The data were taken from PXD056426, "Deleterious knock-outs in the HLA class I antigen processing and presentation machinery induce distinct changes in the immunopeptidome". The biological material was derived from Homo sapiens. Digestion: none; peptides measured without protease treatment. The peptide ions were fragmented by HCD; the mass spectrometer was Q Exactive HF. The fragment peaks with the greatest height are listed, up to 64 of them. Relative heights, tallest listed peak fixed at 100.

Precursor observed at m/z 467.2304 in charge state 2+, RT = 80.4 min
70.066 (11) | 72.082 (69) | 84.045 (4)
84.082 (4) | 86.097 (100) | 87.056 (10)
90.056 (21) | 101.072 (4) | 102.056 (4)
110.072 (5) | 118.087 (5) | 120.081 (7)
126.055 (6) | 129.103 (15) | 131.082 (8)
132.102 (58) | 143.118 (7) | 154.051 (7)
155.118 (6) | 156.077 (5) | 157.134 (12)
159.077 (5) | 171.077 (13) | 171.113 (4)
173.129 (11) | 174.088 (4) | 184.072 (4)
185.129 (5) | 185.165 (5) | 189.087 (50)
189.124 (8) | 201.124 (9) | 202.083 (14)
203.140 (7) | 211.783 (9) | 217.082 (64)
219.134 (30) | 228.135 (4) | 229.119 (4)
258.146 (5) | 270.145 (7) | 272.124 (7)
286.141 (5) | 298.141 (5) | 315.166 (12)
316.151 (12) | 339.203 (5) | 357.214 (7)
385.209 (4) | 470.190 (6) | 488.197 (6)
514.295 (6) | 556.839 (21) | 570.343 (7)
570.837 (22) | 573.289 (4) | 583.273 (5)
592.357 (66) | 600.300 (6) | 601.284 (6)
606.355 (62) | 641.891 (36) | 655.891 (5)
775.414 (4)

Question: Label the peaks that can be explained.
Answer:
y_1 132.10
y_2 219.13
b_2 217.08
b_3 316.15
b_5 488.20
b_6 601.28
y_2-H2O 201.12
y_3-H2O 315.17
y_6-H2O 600.30
b_3-H2O 298.14
b_5-H2O 470.19
b_6-H2O 583.27
a_2 189.09
a_6 573.29
internal-GL-CO 143.12
internal-GL 171.11
internal-NS-CO 174.09
internal-NS-H2O 184.07
internal-NS 202.08
internal-LN 228.14
internal-EV 229.12
internal-VDG 272.12
internal-DGL 286.14
internal-VDGL 385.21
imm. V 72.08
imm. E-H2O 84.05
imm. L/I 86.10
imm. N 87.06
imm. E 102.06

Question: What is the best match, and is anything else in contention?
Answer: SEVDGLNSL (99%)

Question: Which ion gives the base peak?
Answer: The signal at m/z 86.097 is annotated imm. L/I: the immonium ion of leucine or isoleucine.